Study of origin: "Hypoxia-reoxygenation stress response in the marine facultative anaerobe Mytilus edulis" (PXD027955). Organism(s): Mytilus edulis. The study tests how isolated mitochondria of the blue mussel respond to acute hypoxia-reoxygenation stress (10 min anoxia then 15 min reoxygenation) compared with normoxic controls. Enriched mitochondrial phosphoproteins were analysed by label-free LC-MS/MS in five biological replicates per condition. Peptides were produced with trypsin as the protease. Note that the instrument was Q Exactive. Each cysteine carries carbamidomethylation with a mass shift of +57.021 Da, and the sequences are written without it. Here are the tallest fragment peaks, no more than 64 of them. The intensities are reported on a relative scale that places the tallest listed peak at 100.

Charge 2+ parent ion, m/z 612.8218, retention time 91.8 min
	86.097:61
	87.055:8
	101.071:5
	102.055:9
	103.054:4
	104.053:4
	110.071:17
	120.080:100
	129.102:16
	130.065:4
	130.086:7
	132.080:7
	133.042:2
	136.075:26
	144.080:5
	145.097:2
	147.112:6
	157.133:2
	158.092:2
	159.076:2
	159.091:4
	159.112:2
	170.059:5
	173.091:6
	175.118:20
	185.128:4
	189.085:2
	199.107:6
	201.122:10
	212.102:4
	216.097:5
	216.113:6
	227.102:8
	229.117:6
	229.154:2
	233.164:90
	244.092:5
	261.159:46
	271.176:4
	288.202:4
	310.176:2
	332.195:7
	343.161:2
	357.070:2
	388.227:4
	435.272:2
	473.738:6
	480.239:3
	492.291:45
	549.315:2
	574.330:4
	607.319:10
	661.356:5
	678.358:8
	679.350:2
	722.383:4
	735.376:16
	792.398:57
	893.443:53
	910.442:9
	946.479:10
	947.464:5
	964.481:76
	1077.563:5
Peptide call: FLATGGADGFLR (99%)
Formula: C56H85N15O16 | Theoretical neutral mass: 1223.6299 Da | Precursor mass error: -0.7 ppm | Matched intensity: 75% | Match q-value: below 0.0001 | Protein match: PREB (MEDL_9199, A0A8S3QFF7) | Protein positions: 166-177 | Protein's organism: Mytilus edulis | Observed mass: 1223.629 Da | Stretches of unproven order: none
Explained peaks:
	86.097:61 L/I immonium
	87.055:8 unassigned
	101.071:5 unassigned
	102.055:9 unassigned
	103.054:4 unassigned
	104.053:4 unassigned
	110.071:17 unassigned
	120.080:100 F immonium
	129.102:16 unassigned
	130.065:4 unassigned
	130.086:7 unassigned
	132.080:7 unassigned
	133.042:2 unassigned
	136.075:26 unassigned
	144.080:5 unassigned
	145.097:2 internal AT-CO
	147.112:6 unassigned
	157.133:2 internal LA-CO
	158.092:2 y1-NH3
	159.076:2 internal TG
	159.091:4 unassigned
	159.112:2 unassigned
	170.059:5 unassigned
	173.091:6 internal AT
	175.118:20 y1
	185.128:4 internal LA
	189.085:2 unassigned
	199.107:6 unassigned
	201.122:10 unassigned
	212.102:4 unassigned
	216.097:5 internal TGG
	216.113:6 unassigned
	227.102:8 unassigned
	229.117:6 unassigned
	229.154:2 unassigned
	233.164:90 a2
	244.092:5 internal GAD
	261.159:46 b2
	271.176:4 y2-NH3
	288.202:4 y2
	310.176:2 unassigned
	332.195:7 b3
	343.161:2 unassigned
	357.070:2 unassigned
	388.227:4 unassigned
	435.272:2 y3
	473.738:6 y10-H2O 2+
	480.239:3 unassigned
	492.291:45 y4
	549.315:2 unassigned
	574.330:4 unassigned
	607.319:10 y5
	661.356:5 unassigned
	678.358:8 y6
	679.350:2 unassigned
	722.383:4 unassigned
	735.376:16 y7
	792.398:57 y8
	893.443:53 y9
	910.442:9 unassigned
	946.479:10 y10-H2O
	947.464:5 y10-NH3
	964.481:76 y10
	1077.563:5 y11